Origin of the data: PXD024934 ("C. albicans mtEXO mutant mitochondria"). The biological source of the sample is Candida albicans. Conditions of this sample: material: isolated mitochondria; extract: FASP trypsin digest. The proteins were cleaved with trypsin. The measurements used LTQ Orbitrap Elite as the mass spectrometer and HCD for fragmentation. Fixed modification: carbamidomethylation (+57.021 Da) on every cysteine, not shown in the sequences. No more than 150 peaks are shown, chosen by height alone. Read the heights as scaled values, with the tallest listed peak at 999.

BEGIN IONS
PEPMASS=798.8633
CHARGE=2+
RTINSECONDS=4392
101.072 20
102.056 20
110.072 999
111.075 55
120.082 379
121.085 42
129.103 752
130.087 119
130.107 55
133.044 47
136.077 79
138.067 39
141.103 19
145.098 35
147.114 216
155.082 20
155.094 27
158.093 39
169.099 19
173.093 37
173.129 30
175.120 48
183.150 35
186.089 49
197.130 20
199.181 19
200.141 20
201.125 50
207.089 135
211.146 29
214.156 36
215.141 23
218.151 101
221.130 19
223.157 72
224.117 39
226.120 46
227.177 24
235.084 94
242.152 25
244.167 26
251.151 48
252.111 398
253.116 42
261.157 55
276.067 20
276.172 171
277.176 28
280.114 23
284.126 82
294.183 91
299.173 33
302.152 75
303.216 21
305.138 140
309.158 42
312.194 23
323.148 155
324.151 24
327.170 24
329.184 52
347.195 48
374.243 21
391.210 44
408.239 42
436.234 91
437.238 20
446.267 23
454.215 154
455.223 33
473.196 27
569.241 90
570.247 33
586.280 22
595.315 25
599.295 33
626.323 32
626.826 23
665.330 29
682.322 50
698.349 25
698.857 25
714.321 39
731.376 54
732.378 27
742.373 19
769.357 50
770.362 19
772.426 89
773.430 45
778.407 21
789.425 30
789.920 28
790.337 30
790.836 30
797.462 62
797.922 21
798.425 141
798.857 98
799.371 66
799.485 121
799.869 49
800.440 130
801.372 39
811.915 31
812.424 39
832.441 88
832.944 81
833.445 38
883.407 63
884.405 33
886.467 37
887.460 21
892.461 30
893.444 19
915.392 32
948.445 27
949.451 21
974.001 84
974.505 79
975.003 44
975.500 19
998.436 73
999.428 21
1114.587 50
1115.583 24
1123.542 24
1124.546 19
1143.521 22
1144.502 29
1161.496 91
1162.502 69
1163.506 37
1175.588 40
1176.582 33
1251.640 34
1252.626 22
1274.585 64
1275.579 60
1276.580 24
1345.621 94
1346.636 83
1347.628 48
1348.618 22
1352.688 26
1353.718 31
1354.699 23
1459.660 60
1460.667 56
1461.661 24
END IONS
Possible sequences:
- HNALYDNSLDCFK (prob. 99%)
PTMs: only the fixed ones
Elemental formula: C69H101N19O23S
Precursor mass error: +5.1 ppm
Backbone bonds with an ion: 12 of 12
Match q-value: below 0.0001
Protein: Mitochondrial aspartate-glutamate transporter AGC1 (AGC1, Q5AL11)
Protein positions: 371-383
Organism: Candida albicans
Residues the ladder does not order: none
Fragment assignments: 110.07 = Imm-H | 111.08 = Imm-H 13C | 120.08 = Imm-F | 121.09 = Imm-F 13C | 129.10 = y1-H2O | 130.09 = y1-NH3 | 130.11 = y1-H2O 13C | 133.04 = Imm-C(cam) | 136.08 = Imm-Y | 147.11 = y1 | 158.09 = internal NA-CO | 173.13 = internal SL-CO | 186.09 = internal NA | 201.13 = internal SL | 224.12 = a2 | 235.08 = b2-NH3 | 252.11 = b2 | 253.12 = b2 13C | 276.07 = internal DC | 276.17 = y2-H2O | 277.18 = y2-H2O 13C | 294.18 = y2 | 299.17 = internal NAL | 305.14 = b3-H2O | 323.15 = b3 | 324.15 = b3 13C | 408.24 = a4 | 436.23 = b4 | 437.24 = b4 13C | 454.22 = y3 | 569.24 = y4 | 570.25 = y4 13C | 599.30 = b5 | 682.32 = y5 | 714.32 = b6 | 769.36 = y6 | 770.36 = y6 13C | 790.34 = precursor-NH3++ | 790.84 = precursor-NH3++ 13C | 883.41 = y7 | 884.41 = y7 13C | 915.39 = b8 | 998.44 = y8 | 1143.52 = b10 | 1161.50 = y9 | 1162.50 = y9 13C | 1163.51 = y9 13C2 | 1274.59 = y10 | 1275.58 = y10 13C | 1276.58 = y10 13C2 | 1345.62 = y11 | 1346.64 = y11 13C | 1347.63 = y11 13C2 | 1459.66 = y12 | 1460.67 = y12 13C | 1461.66 = y12 13C2